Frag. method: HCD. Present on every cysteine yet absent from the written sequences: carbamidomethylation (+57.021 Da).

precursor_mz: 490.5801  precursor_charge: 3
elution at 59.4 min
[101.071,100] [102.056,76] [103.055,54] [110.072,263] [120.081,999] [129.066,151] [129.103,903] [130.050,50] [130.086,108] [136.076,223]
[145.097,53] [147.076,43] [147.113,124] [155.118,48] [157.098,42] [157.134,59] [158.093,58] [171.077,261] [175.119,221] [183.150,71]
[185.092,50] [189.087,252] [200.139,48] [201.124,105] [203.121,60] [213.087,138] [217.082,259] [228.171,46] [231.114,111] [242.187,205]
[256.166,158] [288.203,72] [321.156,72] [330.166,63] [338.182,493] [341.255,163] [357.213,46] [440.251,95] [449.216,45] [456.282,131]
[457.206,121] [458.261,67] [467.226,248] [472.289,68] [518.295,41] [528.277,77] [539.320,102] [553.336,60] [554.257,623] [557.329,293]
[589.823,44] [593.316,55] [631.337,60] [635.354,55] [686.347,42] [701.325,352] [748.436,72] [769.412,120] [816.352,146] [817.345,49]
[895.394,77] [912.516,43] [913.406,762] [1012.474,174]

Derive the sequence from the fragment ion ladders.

Charge 3+ and m/z 490.5801 put the neutral mass of the precursor at 1468.718 Da.

y series | from C-terminus | start H2O + H+ (19.018):
y1 175.119: +156.101 = R
y2 338.182: +163.063 = Y
y3 467.226: +129.044 = E
y4 554.257: +87.031 = S
y5 701.325: +147.068 = F
y6 816.352: +115.027 = D
y7 913.406: +97.054 = P
y8 1012.474: +99.068 = V
How far from the last y ion to MH+? 457.25 = unidentified residues

Starting from a proton (1.007), the b series reads from the N-terminus:
b2 217.082: +216.075 = a gap consistent with D + T, or E + S
b3 330.166: +113.084 = L/I
b4 458.261: +128.095 = K
b5 557.329: +99.068 = V
b7 769.412: +212.083 = a gap consistent with D + P

Together the steps give [216.075 Da]LKVPDFSEYR, with each open stretch written as its mass. Each L may be isoleucine.

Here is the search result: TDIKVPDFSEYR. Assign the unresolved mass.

216.075 = TD (calculated 216.075)
The peptide's calculated mass is 1468.720 Da.

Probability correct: 0.99
Ions assigned:
102.056,imm. E
120.081,imm. F
136.076,imm. Y
158.093,y1-NH3
175.119,y1
185.092,int. PD-CO
189.087,a2
213.087,int. PD
217.082,b2
228.171,int. KV
242.187,int. IK
321.156,y2-NH3
330.166,b3
338.182,y2
341.255,int. IKV
357.213,int. DIK
440.251,b4-H2O
449.216,y3-H2O
456.282,int. DIKV
457.206,y7++
458.261,b4
467.226,y3
539.320,b5-H2O
554.257,y4
557.329,b5
701.325,y5
769.412,b7
816.352,y6
895.394,y7-H2O
913.406,y7
1012.474,y8